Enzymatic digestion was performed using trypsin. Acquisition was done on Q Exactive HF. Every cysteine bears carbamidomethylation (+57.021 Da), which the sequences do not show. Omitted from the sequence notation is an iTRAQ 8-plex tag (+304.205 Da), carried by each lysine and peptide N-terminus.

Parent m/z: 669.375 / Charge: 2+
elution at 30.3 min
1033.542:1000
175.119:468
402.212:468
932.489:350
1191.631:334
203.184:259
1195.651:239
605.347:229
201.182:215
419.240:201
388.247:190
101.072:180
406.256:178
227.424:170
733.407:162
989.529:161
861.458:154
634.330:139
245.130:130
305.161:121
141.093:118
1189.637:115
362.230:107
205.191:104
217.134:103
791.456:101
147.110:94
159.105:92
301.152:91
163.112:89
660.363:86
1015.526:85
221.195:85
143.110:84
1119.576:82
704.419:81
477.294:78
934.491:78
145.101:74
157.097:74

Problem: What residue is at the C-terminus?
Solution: R, that is, arginine.

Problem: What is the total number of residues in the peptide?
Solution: Its length is 9 residues.

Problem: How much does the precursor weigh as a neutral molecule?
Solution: Taking the proton mass 1.00728 off the m/z and then multiplying by 2 gives 1336.735 Da.

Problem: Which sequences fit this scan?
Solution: {"TAQVSQPFR": "very strong, 99%"}

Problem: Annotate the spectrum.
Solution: Imm-Q = 101.072, y1 = 175.119, y2-NH3 = 305.161, y3-NH3 = 402.212, b1 = 406.256, y3 = 419.240, b2 = 477.294, b3 = 605.347, y5 = 634.330, p-H2O 2+ = 660.363, b4 = 704.419, y6 = 733.407, b5 = 791.456, y7 = 861.458, y8 = 932.489

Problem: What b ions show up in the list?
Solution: b1, b2, b3, b4 and b5.

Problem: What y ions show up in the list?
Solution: y1, y3, y5, y6, y7 and y8.

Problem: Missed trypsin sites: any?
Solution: None were missed.